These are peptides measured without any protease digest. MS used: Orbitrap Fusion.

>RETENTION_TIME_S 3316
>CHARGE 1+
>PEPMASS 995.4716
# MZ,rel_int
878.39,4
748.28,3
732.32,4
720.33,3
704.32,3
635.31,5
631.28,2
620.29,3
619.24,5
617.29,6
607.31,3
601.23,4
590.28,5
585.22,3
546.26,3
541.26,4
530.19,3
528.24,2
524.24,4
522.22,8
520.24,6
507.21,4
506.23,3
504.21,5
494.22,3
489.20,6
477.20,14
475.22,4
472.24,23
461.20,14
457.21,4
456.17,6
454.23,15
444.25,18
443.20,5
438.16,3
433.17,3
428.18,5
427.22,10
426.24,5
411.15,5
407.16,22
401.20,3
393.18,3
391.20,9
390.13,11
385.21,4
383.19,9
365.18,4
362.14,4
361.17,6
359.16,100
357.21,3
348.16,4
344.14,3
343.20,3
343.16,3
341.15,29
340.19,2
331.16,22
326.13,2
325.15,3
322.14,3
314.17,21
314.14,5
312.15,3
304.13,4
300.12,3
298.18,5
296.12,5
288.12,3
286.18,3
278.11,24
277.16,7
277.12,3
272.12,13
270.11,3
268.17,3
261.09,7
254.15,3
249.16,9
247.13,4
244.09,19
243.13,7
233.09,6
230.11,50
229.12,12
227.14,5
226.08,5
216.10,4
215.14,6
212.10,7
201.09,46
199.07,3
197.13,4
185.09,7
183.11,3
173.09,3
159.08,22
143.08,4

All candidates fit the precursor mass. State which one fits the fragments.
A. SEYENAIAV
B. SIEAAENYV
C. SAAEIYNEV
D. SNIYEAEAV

Answer: C

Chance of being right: 0.99
Ions assigned: b2 (159.08); y2-H2O (229.12); b3 (230.11); y2 (247.13); AAE internal (272.12); AEI internal (314.17); a4 (331.16); b4-H2O (341.15); y3-H2O (343.16); b4 (359.16); y3 (361.17); AAEI internal (385.21); IYN internal (391.20); YNE internal (407.16); a5 (444.25); b5-H2O (454.23); b5 (472.24); y4-H2O (506.23); y4-NH3 (507.21); EIYN internal (520.24); y4 (524.24); b6-H2O (617.29); y5-NH3 (620.29); b6 (635.31); b7-NH3 (732.32); b8 (878.39)